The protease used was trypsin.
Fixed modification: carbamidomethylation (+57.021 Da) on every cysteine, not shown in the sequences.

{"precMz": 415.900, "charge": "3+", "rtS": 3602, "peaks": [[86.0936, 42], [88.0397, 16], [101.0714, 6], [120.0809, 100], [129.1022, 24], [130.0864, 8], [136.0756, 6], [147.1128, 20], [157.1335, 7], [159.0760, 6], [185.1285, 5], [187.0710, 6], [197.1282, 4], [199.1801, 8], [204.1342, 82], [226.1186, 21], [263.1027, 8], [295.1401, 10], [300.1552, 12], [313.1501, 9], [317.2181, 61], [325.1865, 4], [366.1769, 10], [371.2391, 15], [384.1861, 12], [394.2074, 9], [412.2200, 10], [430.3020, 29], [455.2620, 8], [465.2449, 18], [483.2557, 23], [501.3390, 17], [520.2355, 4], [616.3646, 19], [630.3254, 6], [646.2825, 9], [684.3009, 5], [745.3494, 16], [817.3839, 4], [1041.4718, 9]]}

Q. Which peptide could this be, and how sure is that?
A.
1. VPQSAFDALIGK, 98%

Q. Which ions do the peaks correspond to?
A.
88.04  Imm-D
101.07  Imm-Q
120.08  Imm-F
129.10  y1-H2O
130.09  y1-NH3
147.11  y1
157.13  internal AL-CO
159.08  internal SA
185.13  internal AL
187.07  internal DA
197.13  b2
204.13  y2
226.12  internal PQ
263.10  internal FD
295.14  internal PQS-H2O
300.16  internal DAL
313.15  internal PQS
317.22  y3
325.19  b3
384.19  internal PQSA
394.21  b4-H2O
412.22  b4
430.30  y4
455.26  a5
465.24  b5-H2O
483.26  b5
501.34  y5
616.36  y6
630.33  b6
646.28  internal PQSAFD
745.35  b7

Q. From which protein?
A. Cellobiose dehydrogenase-like cytochrome domain-containing protein (SMACR_06841, A0A8S8ZHS2), residues 222 to 233.

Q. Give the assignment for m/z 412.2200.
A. m/z 412.2200 represents b4, namely the first 4 residues (VPQS), charge 1+.

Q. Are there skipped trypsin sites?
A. None.

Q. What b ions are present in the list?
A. b2, b3, b4, b5, b6 and b7.